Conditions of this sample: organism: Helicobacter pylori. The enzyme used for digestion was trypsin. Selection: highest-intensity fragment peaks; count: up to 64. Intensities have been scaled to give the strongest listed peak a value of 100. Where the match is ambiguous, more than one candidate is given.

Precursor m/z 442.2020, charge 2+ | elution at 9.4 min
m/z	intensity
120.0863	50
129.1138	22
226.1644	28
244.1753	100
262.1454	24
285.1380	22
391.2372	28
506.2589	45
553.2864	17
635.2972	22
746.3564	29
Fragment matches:
y3 391.2372
y4 506.2589
y5 635.2972
Shortlist:
1) M[Oxidation]TEDFPK: 0.99
Mods: oxidation on M1; Elemental formula: C38H58N8O14S; Calculated mass: 882.3793 Da; Bond coverage: 3 of 6; Source protein: Lon protease (lon, P55995); Protein positions: 1-7; Observed mass: 882.389 Da; Order not shown by the fragments: M1-T2, F5-K7